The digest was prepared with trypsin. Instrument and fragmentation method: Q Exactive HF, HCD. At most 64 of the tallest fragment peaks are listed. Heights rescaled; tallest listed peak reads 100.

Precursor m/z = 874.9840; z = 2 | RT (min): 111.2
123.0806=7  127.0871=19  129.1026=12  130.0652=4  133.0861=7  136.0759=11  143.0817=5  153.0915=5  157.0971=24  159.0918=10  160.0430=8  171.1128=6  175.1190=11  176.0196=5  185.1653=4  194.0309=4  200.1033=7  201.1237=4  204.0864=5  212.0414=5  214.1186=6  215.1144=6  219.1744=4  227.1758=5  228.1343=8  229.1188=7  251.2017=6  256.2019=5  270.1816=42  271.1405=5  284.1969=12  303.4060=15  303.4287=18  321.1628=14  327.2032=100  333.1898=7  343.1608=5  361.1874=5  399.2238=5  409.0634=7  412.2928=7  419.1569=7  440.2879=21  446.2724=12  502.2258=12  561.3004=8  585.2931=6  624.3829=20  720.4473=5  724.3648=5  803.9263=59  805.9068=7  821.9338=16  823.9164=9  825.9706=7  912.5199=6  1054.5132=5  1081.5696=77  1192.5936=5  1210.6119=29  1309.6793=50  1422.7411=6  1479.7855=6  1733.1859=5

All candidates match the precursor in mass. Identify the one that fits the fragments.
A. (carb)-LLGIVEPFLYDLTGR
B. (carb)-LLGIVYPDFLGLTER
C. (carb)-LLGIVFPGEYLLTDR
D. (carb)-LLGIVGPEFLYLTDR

A, (carb)-LLGIVEPFLYDLTGR.

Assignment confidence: very likely
Peak identities: y1 at 175.1190, y3 at 333.1898, y4 at 446.2724, y5 at 561.3004, y6 at 724.3648, y9 at 1081.5696, y10 at 1210.6119, y11 at 1309.6793, y13 at 1479.7855, b1 at 157.0971, b2 at 270.1816, b3 at 327.2032, b4 at 440.2879, b8 at 912.5199, y2-17 at 215.1144, y10-18 at 1192.5936, a1 at 129.1026, a4 at 412.2928, int LG at 171.1128, int VE-28 at 201.1237, int VE at 229.1188, int LGI at 284.1969, int GIVE at 399.2238, Imm-Y at 136.0759